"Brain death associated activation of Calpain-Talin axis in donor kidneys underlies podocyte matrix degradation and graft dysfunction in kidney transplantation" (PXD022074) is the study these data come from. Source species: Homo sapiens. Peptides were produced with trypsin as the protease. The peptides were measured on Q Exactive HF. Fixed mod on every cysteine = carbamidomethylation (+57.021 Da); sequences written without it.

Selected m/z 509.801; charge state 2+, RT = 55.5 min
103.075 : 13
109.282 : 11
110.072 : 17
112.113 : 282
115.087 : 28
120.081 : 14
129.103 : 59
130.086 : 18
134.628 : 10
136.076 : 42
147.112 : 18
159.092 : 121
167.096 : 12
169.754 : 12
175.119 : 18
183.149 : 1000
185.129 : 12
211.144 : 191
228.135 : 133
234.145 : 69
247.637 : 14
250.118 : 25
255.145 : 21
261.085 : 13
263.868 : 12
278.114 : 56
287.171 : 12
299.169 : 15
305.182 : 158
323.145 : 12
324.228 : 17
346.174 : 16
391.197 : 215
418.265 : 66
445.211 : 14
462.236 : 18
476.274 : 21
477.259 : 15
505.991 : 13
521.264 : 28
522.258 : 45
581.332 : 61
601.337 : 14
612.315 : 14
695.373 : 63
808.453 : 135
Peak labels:
ion	m/z
y1	147.112
y2	234.145
y3	305.182
y4	418.265
y5	581.332
y6	695.373
y7	808.453
b2	211.144
b3	324.228
b5	601.337
y1-H2O	129.103
y1-NH3	130.086
y3-H2O	287.171
a2	183.149
internal IA	185.129
internal LN	228.135
internal NY-CO	250.118
internal NY	278.114
internal LNY	391.197
internal NYIA	462.236
Y immonium	136.076
Candidate: [Delta:H(2)C(2)]-AILNYIASK - 0.85 or anything else - 0.15
Modified residues: an acetaldehyde adduct on the N-terminus; Intensity explained: 75%; Bonds covered: 7 of 8; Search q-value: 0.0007; Residues whose order the peaks leave open: A1-I2